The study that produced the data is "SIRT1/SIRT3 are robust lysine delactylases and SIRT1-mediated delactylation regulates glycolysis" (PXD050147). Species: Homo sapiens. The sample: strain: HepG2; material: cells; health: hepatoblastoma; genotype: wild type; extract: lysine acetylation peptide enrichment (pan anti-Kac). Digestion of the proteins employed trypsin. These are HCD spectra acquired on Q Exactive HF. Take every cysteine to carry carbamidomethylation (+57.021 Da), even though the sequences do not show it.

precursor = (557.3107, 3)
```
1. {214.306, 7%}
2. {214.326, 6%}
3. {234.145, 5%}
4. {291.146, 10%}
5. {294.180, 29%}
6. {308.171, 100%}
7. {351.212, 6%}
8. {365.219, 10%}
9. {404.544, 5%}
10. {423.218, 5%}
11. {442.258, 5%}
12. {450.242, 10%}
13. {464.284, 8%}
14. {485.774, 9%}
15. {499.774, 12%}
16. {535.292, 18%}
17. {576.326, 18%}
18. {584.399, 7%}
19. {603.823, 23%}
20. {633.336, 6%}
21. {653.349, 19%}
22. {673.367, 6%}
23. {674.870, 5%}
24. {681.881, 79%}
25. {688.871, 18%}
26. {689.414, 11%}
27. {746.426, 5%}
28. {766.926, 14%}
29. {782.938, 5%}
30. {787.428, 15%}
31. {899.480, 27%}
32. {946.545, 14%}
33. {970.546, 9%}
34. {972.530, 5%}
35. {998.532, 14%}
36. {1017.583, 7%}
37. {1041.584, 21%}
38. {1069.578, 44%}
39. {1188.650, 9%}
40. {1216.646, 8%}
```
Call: HK[Acetyl]PPRPQPPEVAFK
How sure: 90%
PTMs: acetylation on K2; Cleavages seen: 6 of 13; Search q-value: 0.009; Organism: Homo sapiens; Specificity: one end was not made by the enzyme; Order not fixed by the main ion series: P3-Q7, P8-E10, F13-K14
Peak labels: 308.171 = b2, 681.881 = y12++, 294.180 = y2, 603.823 = b10++, 653.349 = b11++, 576.326 = internal PPRPQ, 688.871 = b12++, 787.428 = y7, 766.926 = y13++, 365.219 = y3, 291.146 = b2-NH3, 1188.650 = b10-H2O, 464.284 = y4, 673.367 = y6-NH3, 351.212 = internal PPR, 423.218 = internal PPEV